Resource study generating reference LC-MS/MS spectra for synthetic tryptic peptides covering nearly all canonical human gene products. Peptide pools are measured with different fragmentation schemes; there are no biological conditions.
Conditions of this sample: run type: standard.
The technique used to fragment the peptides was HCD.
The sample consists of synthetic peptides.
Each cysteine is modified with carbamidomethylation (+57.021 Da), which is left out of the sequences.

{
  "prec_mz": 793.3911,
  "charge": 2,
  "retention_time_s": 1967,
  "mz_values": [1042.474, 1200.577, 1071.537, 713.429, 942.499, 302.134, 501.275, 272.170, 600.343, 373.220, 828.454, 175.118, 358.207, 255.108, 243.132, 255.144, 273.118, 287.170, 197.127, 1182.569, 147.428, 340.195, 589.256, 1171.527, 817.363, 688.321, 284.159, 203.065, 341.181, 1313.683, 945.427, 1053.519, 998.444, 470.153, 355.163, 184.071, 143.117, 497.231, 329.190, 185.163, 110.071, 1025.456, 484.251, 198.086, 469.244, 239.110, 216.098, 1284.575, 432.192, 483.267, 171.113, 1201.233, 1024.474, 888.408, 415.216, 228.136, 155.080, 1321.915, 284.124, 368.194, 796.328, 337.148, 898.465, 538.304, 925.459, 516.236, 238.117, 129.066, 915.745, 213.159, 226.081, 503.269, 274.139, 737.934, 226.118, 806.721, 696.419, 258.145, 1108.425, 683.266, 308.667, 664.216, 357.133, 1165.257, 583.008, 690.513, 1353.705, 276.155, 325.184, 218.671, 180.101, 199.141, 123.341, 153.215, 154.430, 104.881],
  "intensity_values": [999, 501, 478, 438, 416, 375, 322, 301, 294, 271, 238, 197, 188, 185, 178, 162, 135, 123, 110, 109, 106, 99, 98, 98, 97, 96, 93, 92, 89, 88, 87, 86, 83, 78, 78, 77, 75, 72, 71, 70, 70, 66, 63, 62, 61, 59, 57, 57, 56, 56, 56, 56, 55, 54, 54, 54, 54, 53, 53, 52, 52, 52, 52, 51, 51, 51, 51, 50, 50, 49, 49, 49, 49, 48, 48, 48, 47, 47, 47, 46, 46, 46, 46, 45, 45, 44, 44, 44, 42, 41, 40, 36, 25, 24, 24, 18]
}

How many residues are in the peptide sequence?
It has 15 residues.

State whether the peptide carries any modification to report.
No, none.

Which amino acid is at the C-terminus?
Arginine, i.e. R.

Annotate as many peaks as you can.
y1 +R (175.118), y2 +P (272.170), y3 +T (373.220), y4 +Q (501.275), y5 +V (600.343), y6 +L (713.429), y7 +D (828.454), y8 +N (942.499), y9 +E (1071.537), y10 +E (1200.577), b2 +AG (129.066), b3 +S (216.098), b4 +G (273.118), y2-NH3 (255.144), y4-H2O (483.267), y4-NH3 (484.251), y8-NH3 (925.459), y9-H2O (1053.519), y10-H2O (1182.569), b3-H2O (198.086), b4-H2O (255.108), b5-H2O (368.194), b6-H2O (497.231), int GL-CO (143.117), int GL (171.113), int LV-CO (185.163), int LV (213.159), int LE (243.132), int SGL (258.145)

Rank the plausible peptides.
AGSGLEENDLVQTPR - 0.99

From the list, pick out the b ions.
b2, b3 and b4.

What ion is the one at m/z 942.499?
It is y8 at m/z 942.499: the last 8 residues (NDLVQTPR), charge 1+.

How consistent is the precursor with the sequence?
m/z calculated: 793.3945. Resulting error: -4.2 ppm.

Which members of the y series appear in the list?
y1, y2, y3, y4, y5, y6, y7, y8, y9 and y10.